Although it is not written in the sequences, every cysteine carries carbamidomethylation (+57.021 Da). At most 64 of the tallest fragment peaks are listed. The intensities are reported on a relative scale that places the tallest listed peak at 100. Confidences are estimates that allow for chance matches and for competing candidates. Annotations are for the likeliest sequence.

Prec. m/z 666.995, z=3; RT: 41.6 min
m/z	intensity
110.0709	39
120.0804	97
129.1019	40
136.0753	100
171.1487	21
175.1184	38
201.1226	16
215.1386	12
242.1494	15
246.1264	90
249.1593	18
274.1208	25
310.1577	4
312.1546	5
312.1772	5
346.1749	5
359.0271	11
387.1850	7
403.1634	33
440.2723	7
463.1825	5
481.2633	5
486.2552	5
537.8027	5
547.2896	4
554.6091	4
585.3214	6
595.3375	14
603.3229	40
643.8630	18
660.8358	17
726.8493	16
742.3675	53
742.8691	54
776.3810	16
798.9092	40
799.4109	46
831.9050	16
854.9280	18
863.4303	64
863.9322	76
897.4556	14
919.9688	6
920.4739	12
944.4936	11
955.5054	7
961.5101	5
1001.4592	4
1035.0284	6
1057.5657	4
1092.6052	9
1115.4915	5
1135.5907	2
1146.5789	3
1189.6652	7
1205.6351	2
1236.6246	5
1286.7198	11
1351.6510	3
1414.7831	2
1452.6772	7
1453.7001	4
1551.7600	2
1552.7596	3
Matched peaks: 136.0753: imm Y, 175.1184: y1, 201.1226: int(IS), 246.1264: a2, 274.1208: b2, 403.1634: b3, 481.2633: y9++, 537.8027: y10++, 603.3229: y11++, 660.8358: y12++, 742.3675: y13++, 742.8691: y13++ 13C, 798.9092: y14++, 799.4109: y14++ 13C, 863.4303: y15++, 863.9322: y15++ 13C, 919.9688: y16++, 920.4739: y16++ 13C, 944.4936: y9-NH3, 961.5101: y9, 1057.5657: y10-NH3, 1205.6351: y11
Rank 1: CLEIYDMIGQAISSSRR
Match confidence: 0.99
Mods: only the fixed ones | Calculated mass: 1997.9663 Da | Bond coverage: 9 of 16 | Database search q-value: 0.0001 | Protein: E3 ubiquitin-protein ligase UBR4 (UBR4, Q5T4S7) | Position in protein: 381-397

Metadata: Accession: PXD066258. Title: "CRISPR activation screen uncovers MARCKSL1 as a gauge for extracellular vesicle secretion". The sample was taken from Homo sapiens. enzyme=trypsin. Fragmented by HCD.